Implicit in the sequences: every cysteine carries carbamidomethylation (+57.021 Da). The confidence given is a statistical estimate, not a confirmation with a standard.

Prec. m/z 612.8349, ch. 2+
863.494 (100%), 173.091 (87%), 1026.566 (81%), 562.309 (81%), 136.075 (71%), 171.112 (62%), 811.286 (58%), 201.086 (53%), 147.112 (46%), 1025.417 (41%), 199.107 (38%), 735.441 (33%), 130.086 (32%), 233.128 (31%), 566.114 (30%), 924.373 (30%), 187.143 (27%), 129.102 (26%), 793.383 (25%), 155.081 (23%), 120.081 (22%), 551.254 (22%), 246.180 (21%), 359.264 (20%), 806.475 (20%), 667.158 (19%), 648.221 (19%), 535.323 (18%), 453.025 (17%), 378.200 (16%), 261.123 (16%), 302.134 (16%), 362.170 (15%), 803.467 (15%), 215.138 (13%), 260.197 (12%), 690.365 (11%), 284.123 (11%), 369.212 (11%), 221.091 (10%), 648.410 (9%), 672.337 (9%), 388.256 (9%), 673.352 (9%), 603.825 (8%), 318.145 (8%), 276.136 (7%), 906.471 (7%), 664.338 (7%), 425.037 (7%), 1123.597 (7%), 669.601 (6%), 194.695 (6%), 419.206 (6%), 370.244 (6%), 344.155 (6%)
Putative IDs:
1. TPYGASLFQLK: secure
Modified residues: none
Molecular formula: C58H89N13O16
Calculated monoisotopic mass: 1223.6550 Da
Precursor error: +0.2 ppm
Share of listed intensity explained: 55%
Bond coverage: 10 of 10
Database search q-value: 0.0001
Species: Caenorhabditis elegans
Observed mass: 1223.655 Da
Order not fixed by the main ion series: none
Interpreted peaks: 147.112 [y1], 260.197 [y2], 388.256 [y3], 535.323 [y4], 648.410 [y5], 735.441 [y6], 806.475 [y7], 863.494 [y8], 1026.566 [y9], 1123.597 [y10], 562.309 [y10^2], 199.107 [b2], 362.170 [b3], 129.102 [y1-H2O], 130.086 [y1-NH3], 370.244 [y3-H2O], 344.155 [b3-H2O], 672.337 [b7-H2O], 171.112 [a2], 603.825 [parent-H2O^2], 221.091 [YG internal], 233.128 [PY-CO internal], 261.123 [PY internal], 276.136 [FQ internal], 318.145 [PYG internal], 120.081 [Imm-F], 136.075 [Imm-Y]

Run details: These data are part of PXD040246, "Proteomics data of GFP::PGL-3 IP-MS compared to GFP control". The origin of the sample is Caenorhabditis elegans. Recorded for this sample: material: embryos; treatment: heat stress (26 °C); extract: GFP-Trap immunoprecipitation. Peptides were produced with trypsin as the protease. The spectra come from Orbitrap Exploris 480, and fragmentation was by HCD.